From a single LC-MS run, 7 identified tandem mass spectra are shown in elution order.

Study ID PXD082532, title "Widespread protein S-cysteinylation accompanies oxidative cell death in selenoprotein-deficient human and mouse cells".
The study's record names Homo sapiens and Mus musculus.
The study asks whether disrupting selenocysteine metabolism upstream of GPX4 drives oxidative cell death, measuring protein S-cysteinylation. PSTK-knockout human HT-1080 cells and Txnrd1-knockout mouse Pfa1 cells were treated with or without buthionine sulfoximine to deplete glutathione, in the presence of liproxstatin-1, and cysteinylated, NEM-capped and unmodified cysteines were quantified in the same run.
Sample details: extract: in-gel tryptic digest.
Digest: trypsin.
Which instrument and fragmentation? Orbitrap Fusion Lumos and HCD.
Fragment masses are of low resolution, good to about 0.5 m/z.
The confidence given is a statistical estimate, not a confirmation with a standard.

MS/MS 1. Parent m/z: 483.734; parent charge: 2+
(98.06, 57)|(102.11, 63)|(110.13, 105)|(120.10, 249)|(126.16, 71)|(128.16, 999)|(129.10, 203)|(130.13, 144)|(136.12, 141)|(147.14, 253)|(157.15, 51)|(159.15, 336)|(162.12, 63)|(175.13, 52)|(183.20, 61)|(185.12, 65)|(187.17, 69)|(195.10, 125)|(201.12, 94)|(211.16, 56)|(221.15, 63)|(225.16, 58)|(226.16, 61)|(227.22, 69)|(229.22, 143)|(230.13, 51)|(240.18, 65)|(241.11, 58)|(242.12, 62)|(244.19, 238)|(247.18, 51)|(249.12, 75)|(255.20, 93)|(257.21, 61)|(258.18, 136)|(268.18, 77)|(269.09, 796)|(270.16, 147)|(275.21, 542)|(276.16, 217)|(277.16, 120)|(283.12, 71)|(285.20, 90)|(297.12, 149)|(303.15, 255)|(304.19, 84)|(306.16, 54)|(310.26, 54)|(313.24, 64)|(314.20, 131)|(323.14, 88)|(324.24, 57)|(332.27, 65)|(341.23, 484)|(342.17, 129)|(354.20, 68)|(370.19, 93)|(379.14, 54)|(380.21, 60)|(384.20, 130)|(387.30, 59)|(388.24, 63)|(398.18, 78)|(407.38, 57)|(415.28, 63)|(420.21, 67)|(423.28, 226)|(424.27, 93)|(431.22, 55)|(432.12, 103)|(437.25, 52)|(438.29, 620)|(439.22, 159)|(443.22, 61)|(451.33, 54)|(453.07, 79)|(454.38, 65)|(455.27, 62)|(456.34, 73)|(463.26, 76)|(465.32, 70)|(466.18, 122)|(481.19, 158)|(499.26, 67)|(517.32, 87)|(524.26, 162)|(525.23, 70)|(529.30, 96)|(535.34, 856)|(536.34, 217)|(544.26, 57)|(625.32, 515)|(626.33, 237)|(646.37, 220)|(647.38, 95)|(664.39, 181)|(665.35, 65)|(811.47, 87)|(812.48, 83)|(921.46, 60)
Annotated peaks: 147.14 -> y1 +K | 276.16 -> y2 +E | 423.28 -> y3 +F | 524.26 -> y4 +T | 625.32 -> y5 +T | 342.17 -> b2 +C[Nethylmaleimide]I | 443.22 -> b3 +T | 544.26 -> b4 +T | 258.18 -> y2-H2O | 201.12 -> a1 | 314.20 -> a2 | 415.28 -> a3 | 120.10 -> immonium F | 525.23 -> y4 isotope | 626.33 -> y5 isotope
Rank 1: C[Nethylmaleimide]ITTFEK 90%

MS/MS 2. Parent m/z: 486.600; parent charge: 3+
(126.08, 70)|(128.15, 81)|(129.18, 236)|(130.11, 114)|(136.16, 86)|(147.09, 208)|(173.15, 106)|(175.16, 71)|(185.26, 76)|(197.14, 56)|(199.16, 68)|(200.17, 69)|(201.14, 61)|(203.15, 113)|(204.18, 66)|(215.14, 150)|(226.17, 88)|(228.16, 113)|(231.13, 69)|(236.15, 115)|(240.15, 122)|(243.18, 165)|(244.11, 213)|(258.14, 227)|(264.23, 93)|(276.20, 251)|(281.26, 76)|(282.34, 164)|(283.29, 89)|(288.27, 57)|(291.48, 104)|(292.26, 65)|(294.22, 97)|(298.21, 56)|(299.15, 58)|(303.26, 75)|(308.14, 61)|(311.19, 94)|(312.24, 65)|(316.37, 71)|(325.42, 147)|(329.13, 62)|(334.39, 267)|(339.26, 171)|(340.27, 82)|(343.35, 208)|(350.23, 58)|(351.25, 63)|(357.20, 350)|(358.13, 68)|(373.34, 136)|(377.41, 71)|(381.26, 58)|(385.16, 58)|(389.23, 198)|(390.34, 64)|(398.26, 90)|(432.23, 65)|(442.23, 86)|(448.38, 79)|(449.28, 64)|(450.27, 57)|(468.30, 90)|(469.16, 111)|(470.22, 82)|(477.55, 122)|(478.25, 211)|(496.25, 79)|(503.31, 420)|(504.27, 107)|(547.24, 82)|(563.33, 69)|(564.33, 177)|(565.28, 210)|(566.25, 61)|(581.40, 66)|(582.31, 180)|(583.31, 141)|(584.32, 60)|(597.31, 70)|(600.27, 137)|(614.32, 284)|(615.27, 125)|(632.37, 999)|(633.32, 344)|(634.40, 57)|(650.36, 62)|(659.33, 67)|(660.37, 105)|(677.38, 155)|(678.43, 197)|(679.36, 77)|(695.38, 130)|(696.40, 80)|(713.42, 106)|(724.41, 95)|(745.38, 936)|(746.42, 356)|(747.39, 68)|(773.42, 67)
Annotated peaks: 147.09 -> y1 +K | 276.20 -> y2 +E | 503.31 -> y4 +LN | 632.37 -> y5 +E | 745.38 -> y6 +L | 373.34 -> y6 2+ | 565.28 -> y10 2+ | 258.14 -> b2 +QE | 329.13 -> b3 +A | 614.32 -> b6 +AIT | 713.42 -> b7 +V | 357.20 -> b7 2+ | 478.25 -> b9 2+ +LE | 240.15 -> b2-H2O | 311.19 -> b3-H2O | 496.25 -> b5-NH3 | 695.38 -> b7-H2O | 504.27 -> y4 isotope | 615.27 -> b6 isotope | 633.32 -> y5 isotope | 746.42 -> y6 isotope
Rank 1: QEAAITVLELNEK 99%
Protein: Uncharacterized protein (Ccdc192, Q9DAG0) | Protein's organism: Mus musculus

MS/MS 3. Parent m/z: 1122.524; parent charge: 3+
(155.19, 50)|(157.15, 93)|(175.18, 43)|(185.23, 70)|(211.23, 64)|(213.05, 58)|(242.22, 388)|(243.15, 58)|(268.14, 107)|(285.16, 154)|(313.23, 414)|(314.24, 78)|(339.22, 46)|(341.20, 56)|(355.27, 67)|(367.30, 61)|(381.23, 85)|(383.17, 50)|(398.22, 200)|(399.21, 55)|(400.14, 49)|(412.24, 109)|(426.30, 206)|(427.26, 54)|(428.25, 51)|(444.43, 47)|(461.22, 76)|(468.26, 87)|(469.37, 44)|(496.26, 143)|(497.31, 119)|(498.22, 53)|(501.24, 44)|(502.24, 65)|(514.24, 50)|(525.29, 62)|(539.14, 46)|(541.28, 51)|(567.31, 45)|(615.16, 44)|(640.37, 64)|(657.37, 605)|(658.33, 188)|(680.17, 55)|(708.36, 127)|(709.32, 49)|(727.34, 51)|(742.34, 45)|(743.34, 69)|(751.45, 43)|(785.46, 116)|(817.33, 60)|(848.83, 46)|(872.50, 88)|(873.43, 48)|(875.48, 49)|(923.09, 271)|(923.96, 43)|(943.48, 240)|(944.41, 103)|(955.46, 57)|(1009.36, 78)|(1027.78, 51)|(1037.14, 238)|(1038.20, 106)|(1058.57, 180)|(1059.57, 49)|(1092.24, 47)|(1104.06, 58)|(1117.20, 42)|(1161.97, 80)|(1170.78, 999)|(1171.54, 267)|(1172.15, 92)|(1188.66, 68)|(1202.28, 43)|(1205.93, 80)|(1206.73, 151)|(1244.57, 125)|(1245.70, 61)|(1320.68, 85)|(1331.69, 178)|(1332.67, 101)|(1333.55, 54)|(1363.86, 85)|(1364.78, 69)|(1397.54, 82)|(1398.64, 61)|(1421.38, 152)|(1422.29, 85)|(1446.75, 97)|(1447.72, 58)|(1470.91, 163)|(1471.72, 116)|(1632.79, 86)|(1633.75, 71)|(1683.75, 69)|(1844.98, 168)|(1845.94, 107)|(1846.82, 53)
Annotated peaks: 175.18 -> y1 +R | 461.22 -> y4 +TNA | 657.37 -> y6 +PV | 785.46 -> y7 +K | 872.50 -> y8 +S | 943.48 -> y9 +A | 1058.57 -> y10 +D | 1244.57 -> y11 +W | 1331.69 -> y12 +S | 1446.75 -> y13 +D | 1632.79 -> y14 +W | 1844.98 -> y16 +PD | 923.09 -> y16 2+ | 1037.14 -> y17 2+ +C[Nethylmaleimide] | 1170.78 -> y20 2+ +PGL | 1363.86 -> y23 2+ +SC[Nethylmaleimide]A | 1421.38 -> y24 2+ +D | 1470.91 -> y25 2+ +V | 185.23 -> b2 +AL | 242.22 -> b3 +G | 313.23 -> b4 +A | 426.30 -> b5 +L | 525.29 -> b6 +V | 727.34 -> b8 +DS | 955.46 -> b9 +C[Nethylmaleimide] | 285.16 -> a4 | 398.22 -> a5 | 157.15 -> a2 or y1-H2O | 427.26 -> b5 isotope | 658.33 -> y6 isotope | 873.43 -> y8 isotope | 944.41 -> y9 isotope | 1059.57 -> y10 isotope | 1245.70 -> y11 isotope | 1332.67 -> y12 isotope | 1447.72 -> y13 isotope | 1633.75 -> y14 isotope | 1845.94 -> y16 isotope
Rank 1: ALGALVDSC[Nethylmaleimide]APGLC[Nethylmaleimide]PDWDSWDASKPVTNAR 99%
Protein: Filamin-A (FLNA, P21333) | Protein's organism: Homo sapiens

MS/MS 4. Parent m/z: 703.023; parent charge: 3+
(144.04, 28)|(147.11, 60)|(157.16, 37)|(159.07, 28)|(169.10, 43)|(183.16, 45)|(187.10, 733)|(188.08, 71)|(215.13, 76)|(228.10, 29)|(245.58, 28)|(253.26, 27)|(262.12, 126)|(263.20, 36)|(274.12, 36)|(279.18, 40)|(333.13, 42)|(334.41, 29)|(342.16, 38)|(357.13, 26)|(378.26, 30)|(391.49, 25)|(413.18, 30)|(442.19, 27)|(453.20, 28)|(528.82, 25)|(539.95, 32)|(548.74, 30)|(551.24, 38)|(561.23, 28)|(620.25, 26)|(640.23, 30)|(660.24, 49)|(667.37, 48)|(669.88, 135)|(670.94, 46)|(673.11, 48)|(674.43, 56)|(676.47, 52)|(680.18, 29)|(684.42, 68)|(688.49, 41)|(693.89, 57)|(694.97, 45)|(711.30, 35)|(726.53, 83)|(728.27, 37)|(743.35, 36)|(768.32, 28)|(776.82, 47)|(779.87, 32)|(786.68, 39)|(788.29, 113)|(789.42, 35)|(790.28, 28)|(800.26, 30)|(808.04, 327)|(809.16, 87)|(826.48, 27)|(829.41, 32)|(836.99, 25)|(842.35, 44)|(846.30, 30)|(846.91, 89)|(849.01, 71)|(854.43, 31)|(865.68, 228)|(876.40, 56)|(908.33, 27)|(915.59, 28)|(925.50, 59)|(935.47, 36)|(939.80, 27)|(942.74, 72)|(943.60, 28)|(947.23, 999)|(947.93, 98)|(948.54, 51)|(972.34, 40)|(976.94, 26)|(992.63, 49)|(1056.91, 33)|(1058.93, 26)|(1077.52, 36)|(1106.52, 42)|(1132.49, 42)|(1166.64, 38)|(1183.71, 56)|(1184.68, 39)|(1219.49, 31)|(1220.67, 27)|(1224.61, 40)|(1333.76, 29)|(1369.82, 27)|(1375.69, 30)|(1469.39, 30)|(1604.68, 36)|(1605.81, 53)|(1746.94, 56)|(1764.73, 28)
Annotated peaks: 147.11 -> y1 +K | 262.12 -> y2 +D | 333.13 -> y3 +A | 561.23 -> y4 +C[Nethylmaleimide] | 674.43 -> y5 +L | 788.29 -> y6 +N | 669.88 -> y11 2+ | 726.53 -> y12 2+ +L | 808.04 -> y13 2+ +Y | 865.68 -> y14 2+ +D | 947.23 -> y15 2+ +Y | 215.13 -> b2 +DV | 378.26 -> b3 +Y | 925.50 -> b7 | 187.10 -> a2 | 789.42 -> y6 isotope
Rank 1: DVYDYLRPIALNLC[Nethylmaleimide]ADK 99%

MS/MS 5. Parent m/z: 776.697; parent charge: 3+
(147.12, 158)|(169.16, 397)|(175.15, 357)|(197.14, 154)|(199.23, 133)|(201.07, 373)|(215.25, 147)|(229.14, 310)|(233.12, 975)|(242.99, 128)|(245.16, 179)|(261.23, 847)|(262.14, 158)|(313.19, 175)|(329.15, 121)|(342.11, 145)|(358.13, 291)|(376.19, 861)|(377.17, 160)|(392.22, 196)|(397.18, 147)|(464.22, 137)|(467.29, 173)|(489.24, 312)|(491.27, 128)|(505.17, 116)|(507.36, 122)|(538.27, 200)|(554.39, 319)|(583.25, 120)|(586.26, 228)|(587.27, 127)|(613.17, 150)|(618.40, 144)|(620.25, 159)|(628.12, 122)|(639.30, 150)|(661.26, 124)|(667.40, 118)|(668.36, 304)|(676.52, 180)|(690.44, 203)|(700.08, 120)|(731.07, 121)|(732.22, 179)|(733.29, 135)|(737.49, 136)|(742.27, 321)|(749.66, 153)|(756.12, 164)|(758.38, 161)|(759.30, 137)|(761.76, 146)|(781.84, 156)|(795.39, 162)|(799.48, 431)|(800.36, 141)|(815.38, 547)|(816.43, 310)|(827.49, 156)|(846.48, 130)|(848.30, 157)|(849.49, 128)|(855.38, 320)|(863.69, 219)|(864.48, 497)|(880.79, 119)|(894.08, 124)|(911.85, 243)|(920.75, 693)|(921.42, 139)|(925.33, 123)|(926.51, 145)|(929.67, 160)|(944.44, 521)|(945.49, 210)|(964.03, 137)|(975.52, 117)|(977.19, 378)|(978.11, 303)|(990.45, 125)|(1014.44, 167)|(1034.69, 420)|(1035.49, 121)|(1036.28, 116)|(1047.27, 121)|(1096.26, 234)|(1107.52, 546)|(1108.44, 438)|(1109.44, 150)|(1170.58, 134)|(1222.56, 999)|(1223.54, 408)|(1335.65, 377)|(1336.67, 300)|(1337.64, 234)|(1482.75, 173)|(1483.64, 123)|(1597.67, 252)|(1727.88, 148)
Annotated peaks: 175.15 -> y1 +R | 467.29 -> y3 +YE | 758.38 -> y5 +YK | 815.38 -> y6 +G | 944.44 -> y7 +E | 1107.52 -> y8 +Y | 1222.56 -> y9 +D | 1335.65 -> y10 +L | 668.36 -> y10 2+ | 1482.75 -> y11 +F | 742.27 -> y11 2+ | 1597.67 -> y12 +D | 799.48 -> y12 2+ | 920.75 -> y14 2+ +LE | 977.19 -> y15 2+ +L | 1034.69 -> y16 2+ +D | 261.23 -> b2 +M[Oxidation]L | 376.19 -> b3 +D | 489.24 -> b4 +L | 846.48 -> b7 +LED | 358.13 -> b3-H2O | 975.52 -> b8-H2O | 233.12 -> a2 | 377.17 -> b3 isotope | 816.43 -> y6 isotope | 945.49 -> y7 isotope | 1108.44 -> y8 isotope | 1223.54 -> y9 isotope | 1336.67 -> y10 isotope | 1483.64 -> y11 isotope
Rank 1: M[Oxidation]LDLLEDFLDYEGYKYER 99%

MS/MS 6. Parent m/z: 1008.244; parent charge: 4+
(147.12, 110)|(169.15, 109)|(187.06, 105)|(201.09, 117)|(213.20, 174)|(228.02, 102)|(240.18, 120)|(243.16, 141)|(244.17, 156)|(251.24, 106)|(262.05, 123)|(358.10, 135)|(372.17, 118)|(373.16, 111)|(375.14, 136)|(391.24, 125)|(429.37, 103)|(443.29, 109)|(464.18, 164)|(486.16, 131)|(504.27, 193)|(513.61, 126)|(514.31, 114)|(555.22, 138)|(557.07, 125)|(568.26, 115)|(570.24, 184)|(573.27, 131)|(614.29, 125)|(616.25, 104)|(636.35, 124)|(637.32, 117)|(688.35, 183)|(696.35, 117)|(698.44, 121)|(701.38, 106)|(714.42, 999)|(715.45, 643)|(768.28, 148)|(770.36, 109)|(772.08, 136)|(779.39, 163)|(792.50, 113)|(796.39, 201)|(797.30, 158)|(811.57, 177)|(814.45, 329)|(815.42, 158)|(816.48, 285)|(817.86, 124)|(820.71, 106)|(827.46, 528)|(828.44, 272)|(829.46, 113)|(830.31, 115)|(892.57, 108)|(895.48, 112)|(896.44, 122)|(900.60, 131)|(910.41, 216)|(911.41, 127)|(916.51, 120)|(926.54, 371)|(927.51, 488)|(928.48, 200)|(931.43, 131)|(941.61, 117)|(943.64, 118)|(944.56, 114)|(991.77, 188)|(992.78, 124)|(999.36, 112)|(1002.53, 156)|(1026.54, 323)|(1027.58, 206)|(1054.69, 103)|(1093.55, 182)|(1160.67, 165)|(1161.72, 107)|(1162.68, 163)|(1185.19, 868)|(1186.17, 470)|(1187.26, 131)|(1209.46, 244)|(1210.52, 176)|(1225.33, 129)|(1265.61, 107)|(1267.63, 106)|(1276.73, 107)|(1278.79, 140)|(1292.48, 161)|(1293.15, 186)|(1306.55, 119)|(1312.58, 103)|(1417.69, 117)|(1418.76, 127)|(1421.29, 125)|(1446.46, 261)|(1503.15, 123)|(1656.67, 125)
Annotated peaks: 147.12 -> y1 +K | 262.05 -> y2 +D | 391.24 -> y3 +E | 504.27 -> y4 +L | 714.42 -> y6 +PL | 827.46 -> y7 +L | 926.54 -> y8 +V | 1160.67 -> y10 +SF | 1185.19 -> y20 2+ | 1417.69 -> y24 2+ | 1446.46 -> y25 2+ +G | 201.09 -> b2 +IS | 443.29 -> b4 +IE | 814.45 -> b7 +NEQ | 927.51 -> b8 +L | 1026.54 -> b9 +V | 244.17 -> y2-H2O | 696.35 -> y6-H2O | 796.39 -> b7-H2O | 910.41 -> b8-NH3 | 1418.76 -> a13 | 815.42 -> b7 isotope | 828.44 -> y7 isotope | 911.41 -> b8-NH3 isotope | 928.48 -> b8 isotope | 1027.58 -> b9 isotope | 1161.72 -> y10 isotope
Rank 1: ISIENEQLVIGSYSQPSDSWDKDYDSFVLPLLEDK 99%
Protein: Twinfilin-1 (TWF1, Q12792) | Protein's organism: Homo sapiens

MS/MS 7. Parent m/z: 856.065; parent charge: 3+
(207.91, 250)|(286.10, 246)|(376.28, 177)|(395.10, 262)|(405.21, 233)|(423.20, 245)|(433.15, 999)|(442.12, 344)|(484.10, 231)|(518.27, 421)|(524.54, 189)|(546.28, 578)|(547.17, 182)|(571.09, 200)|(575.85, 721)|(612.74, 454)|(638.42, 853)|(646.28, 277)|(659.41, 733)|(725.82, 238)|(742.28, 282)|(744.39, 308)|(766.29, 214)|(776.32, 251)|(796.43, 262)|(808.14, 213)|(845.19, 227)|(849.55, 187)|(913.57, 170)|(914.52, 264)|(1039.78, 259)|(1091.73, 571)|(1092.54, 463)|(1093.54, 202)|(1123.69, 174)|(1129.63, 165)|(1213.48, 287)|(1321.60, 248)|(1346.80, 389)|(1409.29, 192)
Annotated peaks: 1091.73 -> y10 | 638.42 -> y12 2+ +PS | 1346.80 -> y13 +A | 286.10 -> b2 +C[Nethylmaleimide]G | 433.15 -> b3 +F | 659.41 -> b5 +LL | 646.28 -> b9 2+ | 405.21 -> a3 | 423.20 -> y3 or b6 2+ | 518.27 -> a4 or y4-H2O | 546.28 -> b4 or y10 2+ | 1092.54 -> y10 isotope
Rank 1: C[Nethylmaleimide]GFLLWC[Nethylmaleimide]M[Oxidation]APSPSNGAELLYK 90%
Protein: Receptor expression-enhancing protein 5 (REEP5, Q00765) | Protein's organism: Homo sapiens